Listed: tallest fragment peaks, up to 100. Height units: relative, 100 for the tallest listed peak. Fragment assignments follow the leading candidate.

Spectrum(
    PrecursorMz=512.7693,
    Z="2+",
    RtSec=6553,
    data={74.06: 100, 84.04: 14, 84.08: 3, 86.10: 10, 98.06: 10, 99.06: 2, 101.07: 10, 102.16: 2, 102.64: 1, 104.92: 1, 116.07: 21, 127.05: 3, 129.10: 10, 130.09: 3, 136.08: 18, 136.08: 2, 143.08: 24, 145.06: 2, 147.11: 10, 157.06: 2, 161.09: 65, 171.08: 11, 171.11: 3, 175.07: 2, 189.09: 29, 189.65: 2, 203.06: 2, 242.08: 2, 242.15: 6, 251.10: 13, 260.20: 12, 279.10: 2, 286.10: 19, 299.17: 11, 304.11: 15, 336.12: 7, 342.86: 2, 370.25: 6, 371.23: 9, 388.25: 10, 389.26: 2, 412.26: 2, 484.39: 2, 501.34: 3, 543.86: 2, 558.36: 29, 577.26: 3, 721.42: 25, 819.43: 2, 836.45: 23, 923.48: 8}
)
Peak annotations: 147.11 [y1], 260.20 [y2], 388.25 [y3], 501.34 [y4], 558.36 [y5], 721.42 [y6], 836.45 [y7], 923.48 [y8], 189.09 [b2], 304.11 [b3], 129.10 [y1-H2O], 130.09 [y1-NH3], 370.25 [y3-H2O], 371.23 [y3-NH3], 819.43 [y7-NH3], 171.08 [b2-H2O], 286.10 [b3-H2O], 74.06 [a1], 161.09 [a2], 171.11 [internal-GL], 175.07 [internal-SD-CO], 203.06 [internal-SD], 242.15 [internal-LQ], 251.10 [internal-DY-CO], 279.10 [internal-DY], 299.17 [internal-GLQ], 336.12 [internal-DYG], 84.04 [imm Q-NH3], 84.08 [imm K-NH3], 86.10 [imm L/I], 101.07 [imm Q], 136.08 [imm Y]
Peptide call: TSDYGLQLK
Est. probability: 0.99
Molecular formula: C45H73N11O16
Monoisotopic mass: 1023.5237 Da
Error: +0.4 ppm
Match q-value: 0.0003
Species: Helicobacter pylori
Measured neutral mass: 1023.524 Da
Residues the ladder does not order: none

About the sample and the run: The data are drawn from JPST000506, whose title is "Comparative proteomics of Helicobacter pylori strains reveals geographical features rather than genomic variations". Sample conditions: organism: Helicobacter pylori. Protease used: trypsin.